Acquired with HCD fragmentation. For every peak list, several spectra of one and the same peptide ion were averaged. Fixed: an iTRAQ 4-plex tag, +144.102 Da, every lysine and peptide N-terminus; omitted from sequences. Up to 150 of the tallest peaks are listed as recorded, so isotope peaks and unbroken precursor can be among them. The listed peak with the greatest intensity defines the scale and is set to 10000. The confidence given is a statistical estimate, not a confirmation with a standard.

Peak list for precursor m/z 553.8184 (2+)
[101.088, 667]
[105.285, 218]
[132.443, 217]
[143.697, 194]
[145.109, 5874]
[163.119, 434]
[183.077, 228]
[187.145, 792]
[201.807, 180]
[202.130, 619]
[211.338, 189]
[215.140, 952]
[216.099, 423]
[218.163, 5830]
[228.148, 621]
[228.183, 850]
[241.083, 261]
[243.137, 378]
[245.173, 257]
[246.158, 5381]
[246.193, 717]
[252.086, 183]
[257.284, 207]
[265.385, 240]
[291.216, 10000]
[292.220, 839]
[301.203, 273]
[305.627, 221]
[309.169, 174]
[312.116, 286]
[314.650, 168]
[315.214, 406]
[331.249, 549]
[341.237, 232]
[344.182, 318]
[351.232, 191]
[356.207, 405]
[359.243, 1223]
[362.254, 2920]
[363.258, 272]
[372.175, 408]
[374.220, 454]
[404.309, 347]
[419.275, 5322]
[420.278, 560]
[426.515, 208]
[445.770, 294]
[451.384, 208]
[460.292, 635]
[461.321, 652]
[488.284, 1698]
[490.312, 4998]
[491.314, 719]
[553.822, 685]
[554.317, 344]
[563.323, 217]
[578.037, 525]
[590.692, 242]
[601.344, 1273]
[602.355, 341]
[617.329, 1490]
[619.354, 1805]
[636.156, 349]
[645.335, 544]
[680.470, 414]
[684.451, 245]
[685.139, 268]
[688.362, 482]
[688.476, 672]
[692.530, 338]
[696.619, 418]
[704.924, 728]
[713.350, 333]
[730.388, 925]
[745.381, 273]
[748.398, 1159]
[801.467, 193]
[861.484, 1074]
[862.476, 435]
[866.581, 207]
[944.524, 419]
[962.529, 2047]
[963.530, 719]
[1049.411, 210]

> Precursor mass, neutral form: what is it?
With 1.00728 as the proton mass, (m/z − 1.00728) × 2 = 1105.622 Da.

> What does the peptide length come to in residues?
8 residues long.

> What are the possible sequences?
TLEEAGAK (99%)

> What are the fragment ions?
{"291.216": "y(1)+", "362.254": "y(2)+", "419.275": "y(3)+", "490.312": "y(4)+", "619.354": "y(5)+", "748.398": "y(6)+", "861.484": "y(7)+", "246.158": "b(1)+", "359.243": "b(2)+", "488.284": "b(3)+", "617.329": "b(4)+", "688.362": "b(5)+", "745.381": "b(6)+", "601.344": "y(5)-H2O+", "730.388": "y(6)-H2O+", "218.163": "a(1)+", "331.249": "a(2)+", "460.292": "a(3)+", "553.822": "prec++", "215.140": "LE-CO internal", "243.137": "LE internal", "372.175": "LEE internal", "145.109": "cleaved tag", "292.220": "y(1)+ M+1", "363.258": "y(2)+ M+1", "420.278": "y(3)+ M+1", "491.314": "y(4)+ M+1", "554.317": "prec++ M+1", "602.355": "y(5)-H2O+ M+1", "862.476": "y(7)+ M+1"}

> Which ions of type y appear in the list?
y1, y2, y3, y4, y5, y6 and y7.